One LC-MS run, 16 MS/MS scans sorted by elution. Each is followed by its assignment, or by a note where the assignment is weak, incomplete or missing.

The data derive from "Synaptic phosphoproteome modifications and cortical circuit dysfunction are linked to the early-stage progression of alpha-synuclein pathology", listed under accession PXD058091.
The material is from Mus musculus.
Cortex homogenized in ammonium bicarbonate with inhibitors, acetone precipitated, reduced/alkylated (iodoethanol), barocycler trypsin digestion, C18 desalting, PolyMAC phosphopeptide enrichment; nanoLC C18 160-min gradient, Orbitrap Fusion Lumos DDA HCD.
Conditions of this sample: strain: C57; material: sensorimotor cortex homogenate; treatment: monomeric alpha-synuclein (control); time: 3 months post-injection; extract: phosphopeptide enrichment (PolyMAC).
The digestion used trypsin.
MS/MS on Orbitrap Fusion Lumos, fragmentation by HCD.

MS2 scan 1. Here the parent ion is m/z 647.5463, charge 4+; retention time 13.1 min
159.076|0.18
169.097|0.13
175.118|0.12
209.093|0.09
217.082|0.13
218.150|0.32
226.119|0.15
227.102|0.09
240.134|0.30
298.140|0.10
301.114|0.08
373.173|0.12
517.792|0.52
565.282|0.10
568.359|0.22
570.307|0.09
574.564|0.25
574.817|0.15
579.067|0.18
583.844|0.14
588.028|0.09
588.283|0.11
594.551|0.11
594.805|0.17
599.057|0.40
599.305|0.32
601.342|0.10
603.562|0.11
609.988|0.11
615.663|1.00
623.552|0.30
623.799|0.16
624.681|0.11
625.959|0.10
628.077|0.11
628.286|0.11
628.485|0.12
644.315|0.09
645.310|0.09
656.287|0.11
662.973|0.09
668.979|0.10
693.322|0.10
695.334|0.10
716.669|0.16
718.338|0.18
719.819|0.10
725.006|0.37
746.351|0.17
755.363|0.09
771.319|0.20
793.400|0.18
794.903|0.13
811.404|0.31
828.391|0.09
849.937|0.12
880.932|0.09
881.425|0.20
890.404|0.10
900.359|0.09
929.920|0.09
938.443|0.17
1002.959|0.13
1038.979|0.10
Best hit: DANNPAEN[Deamidated]GDAKTDQAQKAEGAGDAK (75%)
Annotated peaks: 159.076 = a2; 218.150 = y2; 298.140 = int(PAE); 301.114 = b3; 373.173 = y4-NH3; 625.959 = y19^3; 668.979 = y20^3; 695.334 = y14^2; 718.338 = y8; 725.006 = y22^3; 794.903 = y16^2; 880.932 = y18^2; 929.920 = y19-NH3^2; 938.443 = y19^2; 1002.959 = y20^2

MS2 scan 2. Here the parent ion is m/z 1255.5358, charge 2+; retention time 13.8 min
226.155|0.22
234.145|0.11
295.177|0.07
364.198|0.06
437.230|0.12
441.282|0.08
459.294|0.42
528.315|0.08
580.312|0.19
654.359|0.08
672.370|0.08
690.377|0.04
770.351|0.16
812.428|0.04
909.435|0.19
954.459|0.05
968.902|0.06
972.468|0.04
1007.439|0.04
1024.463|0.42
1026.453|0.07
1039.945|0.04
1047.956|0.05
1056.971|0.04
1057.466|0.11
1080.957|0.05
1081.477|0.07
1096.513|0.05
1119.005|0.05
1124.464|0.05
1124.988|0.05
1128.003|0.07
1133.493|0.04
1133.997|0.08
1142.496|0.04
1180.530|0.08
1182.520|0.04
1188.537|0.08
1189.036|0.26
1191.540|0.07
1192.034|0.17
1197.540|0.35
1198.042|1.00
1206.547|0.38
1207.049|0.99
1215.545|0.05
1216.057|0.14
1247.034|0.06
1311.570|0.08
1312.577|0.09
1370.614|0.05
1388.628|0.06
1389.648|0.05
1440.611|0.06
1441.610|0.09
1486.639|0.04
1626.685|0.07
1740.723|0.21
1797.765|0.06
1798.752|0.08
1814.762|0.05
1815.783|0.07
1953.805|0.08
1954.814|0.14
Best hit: WLHSGRGDDASEEGQN[Deamidated]GSS[Phospho]PKSK (85%)
Annotated peaks: 234.145 = y2; 437.230 = b3; 441.282 = y4-H2O; 459.294 = y4; 528.315 = y5-H3PO4; 672.370 = y7-H3PO4; 770.351 = y7; 909.435 = b8; 972.468 = y10-H3PO4; 1007.439 = b9-NH3; 1024.463 = b9; 1056.971 = y21-H3PO4^2; 1133.493 = b22-H3PO4^2; 1133.997 = b22-H3PO4^2 M+1; 1182.520 = b11; 1206.547 = precursor-H3PO4^2; 1207.049 = precursor-H3PO4^2 M+1; 1247.034 = precursor-NH3^2; 1311.570 = b12; 1312.577 = b12 M+1; 1388.628 = y14-H3PO4; 1440.611 = b13; 1441.610 = b13 M+1; 1740.723 = b16; 1797.765 = b17; 1953.805 = b19-H3PO4; 1954.814 = b19-H3PO4 M+1

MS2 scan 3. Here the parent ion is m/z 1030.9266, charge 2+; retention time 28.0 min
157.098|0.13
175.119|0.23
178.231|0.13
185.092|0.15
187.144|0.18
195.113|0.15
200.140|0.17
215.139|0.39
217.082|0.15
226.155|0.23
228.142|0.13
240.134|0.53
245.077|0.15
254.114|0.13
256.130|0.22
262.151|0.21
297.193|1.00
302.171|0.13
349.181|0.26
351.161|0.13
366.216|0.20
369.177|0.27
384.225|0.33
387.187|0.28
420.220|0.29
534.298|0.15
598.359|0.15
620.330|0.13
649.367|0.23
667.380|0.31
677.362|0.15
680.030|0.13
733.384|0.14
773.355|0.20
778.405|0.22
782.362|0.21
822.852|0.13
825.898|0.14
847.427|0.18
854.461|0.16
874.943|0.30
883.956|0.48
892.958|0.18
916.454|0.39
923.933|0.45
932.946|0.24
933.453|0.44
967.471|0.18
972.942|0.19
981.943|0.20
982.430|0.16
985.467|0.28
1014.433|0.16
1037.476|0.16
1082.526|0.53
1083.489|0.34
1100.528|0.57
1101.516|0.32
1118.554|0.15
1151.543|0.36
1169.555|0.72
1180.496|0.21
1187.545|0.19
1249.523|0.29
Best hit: TLSPAKS[Phospho]PSS[Phospho]S[Phospho]TGSIASSR (70%) or TLSPAKS[Phospho]PS[Phospho]SS[Phospho]TGSIASSR (20%)
Positional isomers that this scan does not fully resolve.
Annotated peaks, assuming the first: 175.119 = y1; 187.144 = a2; 215.139 = b2; 262.151 = y2; 302.171 = b3; 349.181 = y3; 420.220 = y4; 598.359 = b6; 620.330 = y6; 667.380 = b7-H3PO4; 677.362 = y7; 778.405 = y8; 847.427 = y9-H3PO4; 1014.433 = y10-H3PO4

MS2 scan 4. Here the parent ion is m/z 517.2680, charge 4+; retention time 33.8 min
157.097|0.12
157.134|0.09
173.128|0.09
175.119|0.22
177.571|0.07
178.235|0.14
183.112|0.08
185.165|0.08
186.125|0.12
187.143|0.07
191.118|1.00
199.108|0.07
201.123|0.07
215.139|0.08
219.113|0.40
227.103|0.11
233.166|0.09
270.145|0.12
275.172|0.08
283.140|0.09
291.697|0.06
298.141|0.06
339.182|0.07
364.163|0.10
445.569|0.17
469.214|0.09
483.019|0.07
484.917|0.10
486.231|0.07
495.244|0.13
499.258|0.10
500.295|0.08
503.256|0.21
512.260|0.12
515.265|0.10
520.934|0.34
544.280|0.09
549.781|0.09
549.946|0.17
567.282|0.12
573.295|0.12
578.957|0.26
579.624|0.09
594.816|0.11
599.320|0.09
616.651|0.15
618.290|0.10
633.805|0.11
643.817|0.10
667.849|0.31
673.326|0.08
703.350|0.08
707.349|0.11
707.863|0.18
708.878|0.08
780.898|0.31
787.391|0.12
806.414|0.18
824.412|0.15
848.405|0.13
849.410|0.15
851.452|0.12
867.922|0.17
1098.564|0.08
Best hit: AFLSSPEHVNRPIN[Deamidated]GNGKQ (95%)
Annotated peaks: 173.128 = int(LS-CO); 183.112 = int(LS-H2O); 186.125 = int(GK); 191.118 = a2; 199.108 = int(PE-CO); 201.123 = int(LS); 219.113 = b2; 227.103 = int(PE); 275.172 = y2; 364.163 = int(PEH); 445.569 = y12^3; 486.231 = y5-NH3; 503.256 = y5; 520.934 = y14^3; 549.781 = y10^2; 549.946 = y15^3; 578.957 = b16^3; 599.320 = y11^2; 616.651 = y17^3; 618.290 = y6; 667.849 = y12^2; 780.898 = y14^2; 824.412 = y15^2; 1098.564 = y10

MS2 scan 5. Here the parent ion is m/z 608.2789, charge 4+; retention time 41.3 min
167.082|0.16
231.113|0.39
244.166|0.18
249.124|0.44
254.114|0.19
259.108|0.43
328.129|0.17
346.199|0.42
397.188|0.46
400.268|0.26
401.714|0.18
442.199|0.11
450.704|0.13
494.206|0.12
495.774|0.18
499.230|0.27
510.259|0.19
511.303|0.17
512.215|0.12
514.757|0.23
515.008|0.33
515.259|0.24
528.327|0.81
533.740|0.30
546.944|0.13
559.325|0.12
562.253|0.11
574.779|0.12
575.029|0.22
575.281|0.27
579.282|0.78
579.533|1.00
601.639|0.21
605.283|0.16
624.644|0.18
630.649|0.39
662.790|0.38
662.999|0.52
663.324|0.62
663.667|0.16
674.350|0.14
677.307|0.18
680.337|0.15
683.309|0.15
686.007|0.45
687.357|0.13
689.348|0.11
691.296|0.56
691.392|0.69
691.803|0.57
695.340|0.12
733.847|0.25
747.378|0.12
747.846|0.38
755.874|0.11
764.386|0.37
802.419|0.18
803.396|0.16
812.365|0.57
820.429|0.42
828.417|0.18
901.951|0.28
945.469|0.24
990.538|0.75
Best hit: EFS[Phospho]PSFQHREN[Deamidated]GLEYQRPK (90%)
Annotated peaks: 244.166 = y2; 249.124 = a2; 259.108 = b2-H2O; 346.199 = y5^2; 400.268 = y3; 401.714 = y6-H2O^2; 495.774 = y8^2; 511.303 = y4-NH3; 528.327 = y4; 601.639 = y14^3; 630.649 = y15^3; 662.999 = y16^3; 691.392 = y5; 755.874 = y12-NH3^2; 764.386 = y12^2; 802.419 = y6-H2O; 820.429 = y6; 828.417 = y13^2; 901.951 = y14^2; 945.469 = y15^2; 990.538 = y8

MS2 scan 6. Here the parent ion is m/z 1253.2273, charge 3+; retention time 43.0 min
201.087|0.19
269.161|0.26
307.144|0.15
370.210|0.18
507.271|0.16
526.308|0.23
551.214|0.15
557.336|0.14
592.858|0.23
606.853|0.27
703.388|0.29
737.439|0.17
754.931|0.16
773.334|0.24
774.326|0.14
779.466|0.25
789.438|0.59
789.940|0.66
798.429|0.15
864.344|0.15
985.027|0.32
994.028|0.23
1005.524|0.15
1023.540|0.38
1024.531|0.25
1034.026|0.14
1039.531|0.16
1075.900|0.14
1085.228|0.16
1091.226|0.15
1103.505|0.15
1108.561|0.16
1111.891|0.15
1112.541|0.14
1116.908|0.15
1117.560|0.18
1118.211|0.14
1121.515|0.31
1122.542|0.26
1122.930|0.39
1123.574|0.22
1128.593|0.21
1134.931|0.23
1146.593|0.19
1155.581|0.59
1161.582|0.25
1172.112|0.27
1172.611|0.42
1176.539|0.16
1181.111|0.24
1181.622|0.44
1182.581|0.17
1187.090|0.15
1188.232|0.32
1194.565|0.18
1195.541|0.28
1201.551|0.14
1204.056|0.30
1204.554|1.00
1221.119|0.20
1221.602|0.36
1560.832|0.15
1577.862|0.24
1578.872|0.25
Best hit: AQGIRPRPPPAAPAQS[Phospho]PPQS[Phospho]PAHS[Phospho]PPGS[Phospho]PVHTHI (90%)
Annotated peaks: 269.161 = y2; 370.210 = b4; 507.271 = y4; 526.308 = b5; 606.853 = b12^2; 703.388 = y6; 754.931 = b15^2; 779.466 = b7; 789.438 = b16-H3PO4^2; 789.940 = b16-H3PO4^2 M+1; 1023.540 = y10-H3PO4; 1034.026 = b20-H3PO4^2; 1103.505 = y10-H2O; 1116.908 = y19-NH3^2; 1121.515 = y10; 1122.542 = b21-H2O^2; 1577.862 = b16-H3PO4; 1578.872 = b16-H3PO4 M+1

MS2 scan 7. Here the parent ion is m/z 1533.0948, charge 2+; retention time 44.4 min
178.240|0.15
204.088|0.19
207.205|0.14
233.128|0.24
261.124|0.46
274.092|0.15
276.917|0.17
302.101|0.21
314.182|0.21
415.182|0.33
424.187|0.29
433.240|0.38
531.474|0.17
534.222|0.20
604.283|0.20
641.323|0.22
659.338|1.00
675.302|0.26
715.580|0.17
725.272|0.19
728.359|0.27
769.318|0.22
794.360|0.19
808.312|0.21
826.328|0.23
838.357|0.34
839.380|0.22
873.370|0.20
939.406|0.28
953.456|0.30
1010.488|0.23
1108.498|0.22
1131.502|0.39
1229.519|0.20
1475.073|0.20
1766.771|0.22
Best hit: LGEDPYYTEN[Deamidated]GGGQGY[Phospho]SSGPGAS[Phospho]PETQGK selected as M+1 (70%)
Annotated peaks: 233.128 = int(PY-CO); 261.124 = int(PY); 302.101 = int(GED); 314.182 = y3-H2O; 415.182 = b4; 424.187 = int(PYY); 433.240 = y4; 641.323 = y6-H2O; 659.338 = y6; 675.302 = b6; 728.359 = y7-H3PO4; 808.312 = y7-H2O; 826.328 = y7; 838.357 = b7; 939.406 = b8; 953.456 = y10-H3PO4; 1010.488 = y11-H3PO4

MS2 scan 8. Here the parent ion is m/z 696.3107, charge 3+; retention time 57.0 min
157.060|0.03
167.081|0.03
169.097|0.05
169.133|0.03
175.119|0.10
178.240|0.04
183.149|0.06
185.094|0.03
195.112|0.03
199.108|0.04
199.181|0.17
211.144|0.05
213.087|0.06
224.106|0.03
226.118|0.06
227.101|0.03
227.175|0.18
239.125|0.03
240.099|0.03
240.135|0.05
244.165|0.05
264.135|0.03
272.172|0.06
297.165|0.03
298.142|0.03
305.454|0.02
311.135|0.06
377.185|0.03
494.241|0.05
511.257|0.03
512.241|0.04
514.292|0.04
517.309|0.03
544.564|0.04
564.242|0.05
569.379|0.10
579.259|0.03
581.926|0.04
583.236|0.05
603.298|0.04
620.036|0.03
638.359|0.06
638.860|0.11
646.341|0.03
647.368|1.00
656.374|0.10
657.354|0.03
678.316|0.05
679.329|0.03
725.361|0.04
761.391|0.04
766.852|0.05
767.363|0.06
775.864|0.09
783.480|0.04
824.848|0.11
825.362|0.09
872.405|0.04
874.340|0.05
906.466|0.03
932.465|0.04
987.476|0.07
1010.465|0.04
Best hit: LLLPGSS[Phospho]PSS[Phospho]PEDEVKDR selected as M+1 (45%) or LLLPGS[Phospho]S[Phospho]PSSPEDEVKDR selected as M+1 (15%) or LLLPGS[Phospho]SPSS[Phospho]PEDEVKDR selected as M+1 (10%) or LLLPGSS[Phospho]PS[Phospho]SPEDEVKDR selected as M+1 (10%)
Positional isomers that this scan does not fully resolve.
Annotated peaks, assuming the first: 175.119 = y1; 199.181 = a2; 227.175 = b2; 494.241 = y8^2; 517.309 = y4; 824.848 = y15-H3PO4^2; 872.405 = y7-H2O; 987.476 = y8

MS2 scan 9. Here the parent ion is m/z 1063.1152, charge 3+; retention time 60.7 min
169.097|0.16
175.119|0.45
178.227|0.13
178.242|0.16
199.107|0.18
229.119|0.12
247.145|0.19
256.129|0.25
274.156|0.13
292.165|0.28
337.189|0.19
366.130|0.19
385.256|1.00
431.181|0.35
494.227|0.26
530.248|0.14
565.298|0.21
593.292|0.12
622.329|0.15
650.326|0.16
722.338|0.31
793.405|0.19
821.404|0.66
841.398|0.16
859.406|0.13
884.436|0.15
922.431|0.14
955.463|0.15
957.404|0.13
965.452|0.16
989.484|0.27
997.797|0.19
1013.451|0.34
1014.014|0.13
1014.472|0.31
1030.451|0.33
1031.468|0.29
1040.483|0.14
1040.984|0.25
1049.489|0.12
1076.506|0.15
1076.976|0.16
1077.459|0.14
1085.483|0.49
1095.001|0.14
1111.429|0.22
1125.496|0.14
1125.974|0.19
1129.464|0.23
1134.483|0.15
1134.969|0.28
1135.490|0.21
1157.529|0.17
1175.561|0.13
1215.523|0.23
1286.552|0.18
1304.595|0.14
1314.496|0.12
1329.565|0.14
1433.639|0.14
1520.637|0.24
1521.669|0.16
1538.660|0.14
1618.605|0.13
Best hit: KYSDVEVPASVTGHSFAS[Phospho]DGDSGTC[Carbamidomethyl]S[Phospho]PLR selected as M+1 (40%) or KYSDVEVPASVTGHSFAS[Phospho]DGDS[Phospho]GTC[Carbamidomethyl]SPLR selected as M+1 (10%) or KYSDVEVPAS[Phospho]VTGHSFASDGDSGTC[Carbamidomethyl]S[Phospho]PLR selected as M+1 (10%) or KYSDVEVPASVT[Phospho]GHSFASDGDSGTC[Carbamidomethyl]S[Phospho]PLR selected as M+1 (5%)
Positional isomers that this scan does not fully resolve.
Annotated peaks, assuming the first: 175.119 = y1; 256.129 = int(PAS); 274.156 = b2-H2O; 292.165 = b2; 366.130 = int(YSD); 385.256 = y3; 494.227 = b4; 530.248 = b10-NH3^2; 565.298 = a5; 593.292 = b5; 722.338 = b6; 793.405 = a7; 821.404 = b7; 859.406 = y8-H3PO4; 989.484 = b9; 1031.468 = y10-H3PO4; 1111.429 = y10-H2O; 1134.483 = y22-H3PO4^2; 1618.605 = y15-H3PO4

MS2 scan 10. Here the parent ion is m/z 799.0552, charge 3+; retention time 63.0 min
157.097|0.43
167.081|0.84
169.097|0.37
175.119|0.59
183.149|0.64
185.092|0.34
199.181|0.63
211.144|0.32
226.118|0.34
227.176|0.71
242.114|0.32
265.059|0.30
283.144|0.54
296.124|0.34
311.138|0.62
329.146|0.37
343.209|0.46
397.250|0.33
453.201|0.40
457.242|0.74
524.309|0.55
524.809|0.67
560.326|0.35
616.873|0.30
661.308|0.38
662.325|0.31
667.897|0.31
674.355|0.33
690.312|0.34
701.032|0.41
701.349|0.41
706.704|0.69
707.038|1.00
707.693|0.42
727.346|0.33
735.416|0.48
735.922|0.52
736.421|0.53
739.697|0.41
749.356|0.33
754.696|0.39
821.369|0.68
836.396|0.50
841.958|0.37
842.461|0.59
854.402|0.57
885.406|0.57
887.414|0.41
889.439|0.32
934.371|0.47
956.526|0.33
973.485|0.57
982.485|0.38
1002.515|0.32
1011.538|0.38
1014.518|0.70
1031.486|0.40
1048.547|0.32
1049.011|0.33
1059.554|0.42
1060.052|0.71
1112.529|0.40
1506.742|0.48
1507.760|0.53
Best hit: GLYPGSSKPSPIYISSYSS[Phospho]PAR selected as M+1 (40%) or GLYPGSSKPSPIYISSYS[Phospho]SPAR selected as M+1 (20%) or GLYPGSSKPSPIYISS[Phospho]YSSPAR selected as M+1 (10%)
Positional isomers that this scan does not fully resolve.
Annotated peaks, assuming the first: 175.119 = y1; 343.209 = y3; 662.325 = b7; 674.355 = b13^2; 749.356 = y7-H3PO4; 836.396 = y8-H3PO4; 934.371 = y8; 982.485 = y18^2; 1112.529 = y20^2; 1506.742 = y14-H3PO4

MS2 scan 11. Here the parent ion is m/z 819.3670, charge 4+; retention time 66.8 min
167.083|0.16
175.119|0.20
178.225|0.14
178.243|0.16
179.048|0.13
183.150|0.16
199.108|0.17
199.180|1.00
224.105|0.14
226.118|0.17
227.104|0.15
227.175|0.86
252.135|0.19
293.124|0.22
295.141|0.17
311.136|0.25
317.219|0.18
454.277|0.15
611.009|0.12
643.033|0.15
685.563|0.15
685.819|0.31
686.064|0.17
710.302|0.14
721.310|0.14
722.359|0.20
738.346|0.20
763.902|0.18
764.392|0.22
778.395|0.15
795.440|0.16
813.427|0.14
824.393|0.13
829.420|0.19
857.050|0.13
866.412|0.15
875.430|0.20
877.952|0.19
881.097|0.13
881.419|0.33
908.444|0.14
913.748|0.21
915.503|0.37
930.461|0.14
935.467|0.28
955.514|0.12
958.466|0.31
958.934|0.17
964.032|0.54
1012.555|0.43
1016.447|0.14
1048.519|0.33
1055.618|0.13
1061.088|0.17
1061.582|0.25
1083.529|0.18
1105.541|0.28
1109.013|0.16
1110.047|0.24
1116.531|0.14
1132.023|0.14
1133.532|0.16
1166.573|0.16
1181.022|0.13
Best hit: LLLPGS[Phospho]S[Phospho]PSS[Phospho]PEDEVKDREGEVTASHGLK (40%) or LLLPGSS[Phospho]PS[Phospho]S[Phospho]PEDEVKDREGEVTASHGLK (30%) or LLLPGS[Phospho]SPS[Phospho]S[Phospho]PEDEVKDREGEVTASHGLK (5%) or LLLPGS[Phospho]S[Phospho]PS[Phospho]SPEDEVKDREGEVTASHGLK (5%)
Positional isomers that this scan does not fully resolve.
Annotated peaks, assuming the first: 199.180 = a2; 227.175 = b2; 317.219 = y3; 454.277 = y4; 763.902 = y14^2; 795.440 = y8-NH3; 813.427 = y15^2; 877.952 = y16^2; 935.467 = y17^2; 1048.519 = y19^2; 1132.023 = y20^2

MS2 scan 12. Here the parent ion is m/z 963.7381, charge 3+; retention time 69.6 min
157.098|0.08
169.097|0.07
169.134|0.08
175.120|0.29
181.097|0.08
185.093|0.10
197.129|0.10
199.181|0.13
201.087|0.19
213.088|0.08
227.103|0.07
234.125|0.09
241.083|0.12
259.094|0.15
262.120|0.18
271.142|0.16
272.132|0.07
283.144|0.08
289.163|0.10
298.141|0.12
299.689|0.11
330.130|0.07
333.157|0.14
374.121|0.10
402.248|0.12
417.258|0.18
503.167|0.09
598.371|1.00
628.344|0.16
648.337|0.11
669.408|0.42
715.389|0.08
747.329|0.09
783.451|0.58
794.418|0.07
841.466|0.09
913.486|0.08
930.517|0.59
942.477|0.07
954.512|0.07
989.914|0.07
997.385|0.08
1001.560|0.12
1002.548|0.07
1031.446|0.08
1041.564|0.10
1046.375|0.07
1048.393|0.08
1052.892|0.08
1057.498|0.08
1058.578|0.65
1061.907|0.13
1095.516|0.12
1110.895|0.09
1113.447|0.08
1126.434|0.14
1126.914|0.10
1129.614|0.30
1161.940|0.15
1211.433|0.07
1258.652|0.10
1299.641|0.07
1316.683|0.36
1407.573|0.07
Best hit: M[Oxidation]RSDS[Phospho]ENGEEEEAAEAGAFNAPVINR (45%) or M[Oxidation]RS[Phospho]DSENGEEEEAAEAGAFNAPVINR (45%)
Positional isomers that this scan does not fully resolve.
Annotated peaks, assuming the first: 169.097 = int(AP); 169.134 = int(PV-CO); 175.120 = y1; 197.129 = int(PV); 201.087 = int(EA); 234.125 = int(FN-CO); 241.083 = int(EE-H2O); 259.094 = int(EE); 262.120 = int(FN); 283.144 = int(NAP); 289.163 = y2; 299.689 = y5^2; 330.130 = int(EEA); 333.157 = int(AFN); 402.248 = y3; 598.371 = y5; 669.408 = y6; 783.451 = y7; 913.486 = y8-NH3; 930.517 = y8; 1001.560 = y9; 1058.578 = y10; 1129.614 = y11; 1258.652 = y12

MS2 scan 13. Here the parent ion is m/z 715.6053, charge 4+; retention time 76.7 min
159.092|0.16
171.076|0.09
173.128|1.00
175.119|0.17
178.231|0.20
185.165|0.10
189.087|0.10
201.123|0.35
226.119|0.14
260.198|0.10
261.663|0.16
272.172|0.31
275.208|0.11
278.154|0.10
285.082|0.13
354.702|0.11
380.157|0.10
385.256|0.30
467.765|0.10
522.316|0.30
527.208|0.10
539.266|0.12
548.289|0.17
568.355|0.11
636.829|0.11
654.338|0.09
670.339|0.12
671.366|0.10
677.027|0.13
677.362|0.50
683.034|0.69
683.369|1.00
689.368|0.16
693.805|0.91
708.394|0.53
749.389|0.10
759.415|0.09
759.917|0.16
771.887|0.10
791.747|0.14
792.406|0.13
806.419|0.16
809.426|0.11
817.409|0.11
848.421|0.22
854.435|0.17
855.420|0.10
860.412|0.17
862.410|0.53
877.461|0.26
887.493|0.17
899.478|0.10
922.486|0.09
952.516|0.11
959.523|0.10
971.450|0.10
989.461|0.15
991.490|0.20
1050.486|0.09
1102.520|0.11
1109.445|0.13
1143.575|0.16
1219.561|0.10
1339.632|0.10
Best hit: SLSTSGESLY[Phospho]HVLGLDKNATSDDIKK selected as M+1 (30%) or SLSTS[Phospho]GESLYHVLGLDKNATSDDIKK selected as M+1 (15%) or SLS[Phospho]TSGESLYHVLGLDKNATSDDIKK selected as M+1 (15%) or SLST[Phospho]SGESLYHVLGLDKNATSDDIKK selected as M+1 (15%)
Positional isomers that this scan does not fully resolve.
Annotated peaks, assuming the first: 173.128 = a2; 201.123 = b2; 275.208 = y2; 759.415 = y14^2; 759.917 = y14^2 M+1; 806.419 = y7; 862.410 = b9; 877.461 = y8; 991.490 = y9

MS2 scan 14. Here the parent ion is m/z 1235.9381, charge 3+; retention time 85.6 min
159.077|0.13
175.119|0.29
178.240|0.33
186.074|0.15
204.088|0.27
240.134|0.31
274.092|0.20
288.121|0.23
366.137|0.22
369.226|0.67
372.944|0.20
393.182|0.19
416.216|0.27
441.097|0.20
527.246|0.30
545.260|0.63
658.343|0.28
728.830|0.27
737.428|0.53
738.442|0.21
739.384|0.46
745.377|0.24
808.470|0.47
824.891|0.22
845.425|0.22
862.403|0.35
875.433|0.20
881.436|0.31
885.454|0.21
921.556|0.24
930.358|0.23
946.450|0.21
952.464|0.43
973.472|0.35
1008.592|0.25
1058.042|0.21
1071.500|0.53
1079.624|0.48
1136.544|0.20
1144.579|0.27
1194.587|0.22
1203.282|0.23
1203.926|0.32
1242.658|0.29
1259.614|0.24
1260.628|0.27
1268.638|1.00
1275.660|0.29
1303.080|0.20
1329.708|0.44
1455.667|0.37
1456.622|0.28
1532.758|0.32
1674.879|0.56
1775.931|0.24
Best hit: SAEKELSSAVS[Phospho]PPNLHSDTPTFSYASLAGPTIPPR selected as M+1 (85%) or SAEKELSS[Phospho]AVSPPNLHSDTPTFSYASLAGPTIPPR selected as M+1 (15%)
Positional isomers that this scan does not fully resolve.
Annotated peaks, assuming the first: 159.077 = b2; 175.119 = y1; 288.121 = b3; 369.226 = y3; 416.216 = b4; 527.246 = b5-H2O; 545.260 = b5; 658.343 = b6; 737.428 = y7; 745.377 = b7; 808.470 = y8; 921.556 = y9; 1008.592 = y10; 1058.042 = y20^2; 1079.624 = y11; 1268.638 = y24^2; 1329.708 = y13; 1674.879 = y16; 1775.931 = y17

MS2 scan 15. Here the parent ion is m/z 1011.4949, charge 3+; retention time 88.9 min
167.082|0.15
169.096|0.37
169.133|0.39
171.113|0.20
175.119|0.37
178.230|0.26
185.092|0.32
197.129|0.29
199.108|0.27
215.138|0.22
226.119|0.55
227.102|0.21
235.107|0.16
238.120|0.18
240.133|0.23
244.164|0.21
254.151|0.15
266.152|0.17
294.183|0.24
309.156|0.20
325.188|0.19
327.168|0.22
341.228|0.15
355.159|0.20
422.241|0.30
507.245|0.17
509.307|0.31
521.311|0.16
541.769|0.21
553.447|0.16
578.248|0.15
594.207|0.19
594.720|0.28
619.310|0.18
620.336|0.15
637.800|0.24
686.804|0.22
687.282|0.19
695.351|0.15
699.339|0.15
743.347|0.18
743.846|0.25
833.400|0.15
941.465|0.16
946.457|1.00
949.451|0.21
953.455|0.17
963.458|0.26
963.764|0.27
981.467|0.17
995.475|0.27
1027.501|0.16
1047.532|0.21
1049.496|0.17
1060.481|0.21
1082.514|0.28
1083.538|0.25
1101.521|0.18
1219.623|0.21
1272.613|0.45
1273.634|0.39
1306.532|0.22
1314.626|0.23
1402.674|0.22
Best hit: LDLPALY[Phospho]SVSAKTPEESC[Carbamidomethyl]AQIFREAR selected as M+1 (25%) or LDLPALYSVSAKT[Phospho]PEESC[Carbamidomethyl]AQIFREAR selected as M+1 (15%) or LDLPALYSVS[Phospho]AKTPEESC[Carbamidomethyl]AQIFREAR selected as M+1 (5%)
Positional isomers that this scan does not fully resolve.
Annotated peaks, assuming the first: 175.119 = y1; 266.152 = y4^2; 619.310 = y10^2; 833.400 = b15^2; 941.465 = b17^2; 953.455 = b8; 981.467 = y17-H2O^2; 1083.538 = y19^2; 1219.623 = y10-H2O

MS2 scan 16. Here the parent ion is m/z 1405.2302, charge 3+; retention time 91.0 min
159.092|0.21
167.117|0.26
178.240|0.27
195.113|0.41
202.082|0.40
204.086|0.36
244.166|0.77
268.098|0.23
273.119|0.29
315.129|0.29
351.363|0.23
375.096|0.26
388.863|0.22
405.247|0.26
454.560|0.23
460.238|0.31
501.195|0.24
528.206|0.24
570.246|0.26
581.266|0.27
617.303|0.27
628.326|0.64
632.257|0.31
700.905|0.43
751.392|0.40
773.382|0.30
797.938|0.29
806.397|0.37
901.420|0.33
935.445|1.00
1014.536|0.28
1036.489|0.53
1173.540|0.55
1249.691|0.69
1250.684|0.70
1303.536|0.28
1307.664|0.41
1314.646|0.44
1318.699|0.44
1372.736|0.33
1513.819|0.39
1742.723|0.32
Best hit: SNASNASPTS[Phospho]PSWWSSDDNLDGDMC[Carbamidomethyl]LYHTPSGVMTMGR selected as M+2 (20%) or SNASNASPT[Phospho]SPSWWSSDDN[Deamidated]LDGDMC[Carbamidomethyl]LYHTPSGVMTMGR selected as M+1 (10%) or SNASNASPTSPS[Phospho]WWSSDDNLDGDMC[Carbamidomethyl]LYHTPSGVMTMGR selected as M+2 (5%) or SNASNASPTSPSWWS[Phospho]SDDNLDGDMC[Carbamidomethyl]LYHTPSGVMTMGR selected as M+2 (5%)
Annotated peaks, assuming the first: 159.092 = immonium W; 202.082 = b2; 273.119 = b3; 528.206 = b6-NH3; 632.257 = b7; 935.445 = y9; 1036.489 = y10; 1173.540 = y11